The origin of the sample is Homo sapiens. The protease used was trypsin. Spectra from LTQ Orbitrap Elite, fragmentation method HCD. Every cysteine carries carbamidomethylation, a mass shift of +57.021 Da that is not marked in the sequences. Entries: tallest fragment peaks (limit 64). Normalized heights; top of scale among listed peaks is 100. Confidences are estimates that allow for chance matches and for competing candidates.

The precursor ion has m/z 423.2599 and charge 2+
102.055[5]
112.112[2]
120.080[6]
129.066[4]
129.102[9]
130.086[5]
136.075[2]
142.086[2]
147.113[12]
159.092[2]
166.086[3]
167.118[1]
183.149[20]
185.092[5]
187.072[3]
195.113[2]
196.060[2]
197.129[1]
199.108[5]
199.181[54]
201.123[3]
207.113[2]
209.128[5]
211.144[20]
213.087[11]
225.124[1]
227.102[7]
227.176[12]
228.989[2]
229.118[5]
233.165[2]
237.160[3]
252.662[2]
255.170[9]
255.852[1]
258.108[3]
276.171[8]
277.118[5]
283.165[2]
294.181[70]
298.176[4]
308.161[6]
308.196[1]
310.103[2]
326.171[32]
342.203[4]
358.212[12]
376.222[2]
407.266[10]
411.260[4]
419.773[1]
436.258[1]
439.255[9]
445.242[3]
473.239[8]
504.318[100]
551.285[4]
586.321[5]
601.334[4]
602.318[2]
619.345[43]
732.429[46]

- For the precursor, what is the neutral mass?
  844.505 Da, found by subtracting 1.00728 from the m/z and multiplying the difference by 2.

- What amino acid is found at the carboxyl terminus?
  Lysine [K].

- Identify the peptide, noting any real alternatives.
    ILDPIFK, probability 99%

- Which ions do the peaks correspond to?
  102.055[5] ?
112.112[2] ?
120.080[6] Imm-F
129.066[4] ?
129.102[9] y1-H2O
130.086[5] y1-NH3
136.075[2] ?
142.086[2] ?
147.113[12] y1
159.092[2] ?
166.086[3] ?
167.118[1] ?
183.149[20] PI-CO internal
185.092[5] DP-CO internal
187.072[3] ?
195.113[2] ?
196.060[2] ?
197.129[1] ?
199.108[5] ?
199.181[54] a2
201.123[3] LD-CO internal
207.113[2] ?
209.128[5] ?
211.144[20] PI internal
213.087[11] DP internal
225.124[1] ?
227.102[7] ?
227.176[12] b2
228.989[2] ?
229.118[5] LD internal
233.165[2] ?
237.160[3] ?
252.662[2] y4^2
255.170[9] ?
255.852[1] ?
258.108[3] ?
276.171[8] y2-H2O
277.118[5] ?
283.165[2] ?
294.181[70] y2
298.176[4] ?
308.161[6] ?
308.196[1] ?
310.103[2] ?
326.171[32] LDP internal
342.203[4] b3
358.212[12] PIF internal
376.222[2] ?
407.266[10] y3
411.260[4] a4
419.773[1] ?
436.258[1] ?
439.255[9] b4
445.242[3] ?
473.239[8] DPIF internal
504.318[100] y4
551.285[4] ?
586.321[5] ?
601.334[4] y5-H2O
602.318[2] y5-NH3
619.345[43] y5
732.429[46] y6

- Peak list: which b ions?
  b2, b3 and b4.

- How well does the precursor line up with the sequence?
  Theoretical m/z = 423.2602, thus error = -0.7 ppm.

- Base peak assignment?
  At m/z 504.318 the ion is y4, which denotes the last 4 residues (PIFK), charge 1+.

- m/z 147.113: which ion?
  The peak at m/z 147.113 comes from y1, that is, the last residue (K), charge 1+.